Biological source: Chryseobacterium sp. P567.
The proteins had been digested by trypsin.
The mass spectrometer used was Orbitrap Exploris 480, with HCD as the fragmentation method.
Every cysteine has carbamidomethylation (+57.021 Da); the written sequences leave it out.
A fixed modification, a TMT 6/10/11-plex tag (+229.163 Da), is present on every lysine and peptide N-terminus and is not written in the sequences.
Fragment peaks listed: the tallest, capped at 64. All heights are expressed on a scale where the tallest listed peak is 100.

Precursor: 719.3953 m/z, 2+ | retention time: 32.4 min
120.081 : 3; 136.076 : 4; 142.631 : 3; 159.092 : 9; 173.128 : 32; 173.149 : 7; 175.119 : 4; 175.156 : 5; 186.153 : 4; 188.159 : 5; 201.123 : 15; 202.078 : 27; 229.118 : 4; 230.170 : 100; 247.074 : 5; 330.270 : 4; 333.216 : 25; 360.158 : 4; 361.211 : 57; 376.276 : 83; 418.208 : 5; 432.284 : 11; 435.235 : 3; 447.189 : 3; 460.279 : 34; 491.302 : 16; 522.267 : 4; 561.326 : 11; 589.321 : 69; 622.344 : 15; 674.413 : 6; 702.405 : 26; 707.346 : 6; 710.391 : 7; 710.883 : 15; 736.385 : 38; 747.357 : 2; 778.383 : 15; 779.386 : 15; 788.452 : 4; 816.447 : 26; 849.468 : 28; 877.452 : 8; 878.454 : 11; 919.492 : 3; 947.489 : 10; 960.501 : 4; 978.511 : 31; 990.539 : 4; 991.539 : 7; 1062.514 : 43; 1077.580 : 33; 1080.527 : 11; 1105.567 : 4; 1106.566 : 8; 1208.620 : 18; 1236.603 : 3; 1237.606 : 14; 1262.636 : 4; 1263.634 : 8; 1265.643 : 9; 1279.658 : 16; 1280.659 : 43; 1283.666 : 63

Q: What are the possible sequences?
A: MVEINMDK
Probability correct: 0.99

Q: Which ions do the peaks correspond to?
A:
201.123: int. VE-CO
229.118: int. VE
230.170: tag ion
247.074: int. MD
333.216: a1
361.211: b1
376.276: y1
432.284: a2
460.279: b2
491.302: y2
561.326: a3
589.321: b3
622.344: y3
674.413: a4
702.405: b4
710.391: prec-H2O²⁺
710.883: prec-NH3²⁺
736.385: y4
788.452: a5
816.447: b5
849.468: y5
919.492: a6
947.489: b6
960.501: y6-H2O
978.511: y6
1062.514: b7
1077.580: y7